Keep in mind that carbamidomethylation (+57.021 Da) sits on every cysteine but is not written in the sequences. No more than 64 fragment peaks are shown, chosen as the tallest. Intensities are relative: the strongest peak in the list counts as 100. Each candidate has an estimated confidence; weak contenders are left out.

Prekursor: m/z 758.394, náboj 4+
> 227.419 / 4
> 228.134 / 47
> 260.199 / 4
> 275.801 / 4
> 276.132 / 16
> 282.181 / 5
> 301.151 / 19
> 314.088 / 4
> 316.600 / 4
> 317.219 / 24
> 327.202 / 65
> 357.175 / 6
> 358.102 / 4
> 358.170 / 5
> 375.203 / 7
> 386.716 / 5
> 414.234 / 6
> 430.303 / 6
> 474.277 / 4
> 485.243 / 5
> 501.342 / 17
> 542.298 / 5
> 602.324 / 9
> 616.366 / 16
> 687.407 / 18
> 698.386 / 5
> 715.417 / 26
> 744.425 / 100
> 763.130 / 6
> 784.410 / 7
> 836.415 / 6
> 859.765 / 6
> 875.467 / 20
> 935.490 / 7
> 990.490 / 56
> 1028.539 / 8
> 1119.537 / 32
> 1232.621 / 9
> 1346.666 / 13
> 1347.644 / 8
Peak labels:
  228.13 b2
  260.20 y2
  276.13 FQ internal
  301.15 ATQ internal
  317.22 y3
  327.20 b3
  357.18 NIE internal
  358.17 TQQ internal
  375.20 VFQ internal
  414.23 ISVN internal
  430.30 y4
  474.28 b4
  501.34 y5
  602.32 b5
  616.37 y6
  687.41 y7
  698.39 b6-NH3
  715.42 b6
  744.43 y8
  875.47 y9
  990.49 y10
  1119.54 y11
  1232.62 y12
  1346.67 y13
Likeliest peptide: NLVFQIGANATQQISVNIEDMGADALGIK (almost certain)
PTMs: none | Chemical formula: C131H216N36O44S | Explained intensity: 86% | Bond coverage: 17 of 28 | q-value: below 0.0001 | Neutral mass: 3029.547 Da | Order not fixed by the main ion series: N1-L2, G7-V16, I28-K29

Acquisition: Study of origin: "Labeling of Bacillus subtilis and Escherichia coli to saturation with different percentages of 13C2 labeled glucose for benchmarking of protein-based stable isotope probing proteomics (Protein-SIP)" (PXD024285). Species in the dataset: Escherichia coli and Bacillus subtilis subsp. subtilis 6051-HGW. Proteins were digested with trypsin. The mass spectrometer used was Q Exactive Plus, with HCD as the fragmentation method.